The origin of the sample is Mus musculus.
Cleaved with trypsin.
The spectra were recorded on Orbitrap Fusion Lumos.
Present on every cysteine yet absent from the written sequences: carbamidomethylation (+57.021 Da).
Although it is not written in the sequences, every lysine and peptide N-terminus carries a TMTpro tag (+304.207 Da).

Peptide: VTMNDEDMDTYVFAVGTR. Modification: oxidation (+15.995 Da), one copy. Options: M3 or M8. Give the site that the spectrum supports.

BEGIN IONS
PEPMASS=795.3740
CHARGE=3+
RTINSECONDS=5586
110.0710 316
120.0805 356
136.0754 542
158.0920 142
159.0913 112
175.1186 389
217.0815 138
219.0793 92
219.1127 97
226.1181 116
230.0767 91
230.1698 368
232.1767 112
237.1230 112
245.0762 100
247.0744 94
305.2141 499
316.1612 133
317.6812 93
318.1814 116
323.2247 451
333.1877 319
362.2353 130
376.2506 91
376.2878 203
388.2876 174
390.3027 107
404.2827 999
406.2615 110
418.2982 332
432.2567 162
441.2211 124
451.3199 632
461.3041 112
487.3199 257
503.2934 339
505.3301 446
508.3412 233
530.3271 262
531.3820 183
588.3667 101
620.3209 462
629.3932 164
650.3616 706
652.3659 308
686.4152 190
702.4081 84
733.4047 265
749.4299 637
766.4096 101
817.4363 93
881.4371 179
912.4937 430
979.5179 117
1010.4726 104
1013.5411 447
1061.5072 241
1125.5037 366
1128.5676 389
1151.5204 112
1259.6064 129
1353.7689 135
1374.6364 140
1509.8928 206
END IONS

M3 is the site: VTM(ox)NDEDMDTYVFAVGTR. The signal assigned to b3 at 652.3659, b5 at 881.4371 and b7 at 1125.5037 is compatible with M3 and not with M8.

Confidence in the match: 99%
Ions assigned: 120.0805 is immonium F | 136.0754 is immonium Y | 158.0920 is y1-NH3 | 175.1186 is y1 | 217.0815 is int. DT | 219.0793 is int. DM-CO | 219.1127 is int. FA | 230.0767 is int. ND | 245.0762 is int. DE | 247.0744 is int. DM | 305.2141 is whole tag | 316.1612 is y3-NH3 | 318.1814 is int. VFA | 333.1877 is y3 | 376.2878 is a1 | 404.2827 is b1 | 432.2567 is y4 | 487.3199 is b2-H2O | 503.2934 is y5 | 505.3301 is b2 | 588.3667 is b3-CH4SO | 650.3616 is y6 | 652.3659 is b3 | 702.4081 is b4-CH4SO | 749.4299 is y7 | 766.4096 is b4 | 817.4363 is b5-CH4SO | 881.4371 is b5 | 912.4937 is y8 | 1010.4726 is b6 | 1013.5411 is y9 | 1061.5072 is b7-CH4SO | 1125.5037 is b7 | 1128.5676 is y10 | 1259.6064 is y11 | 1374.6364 is y12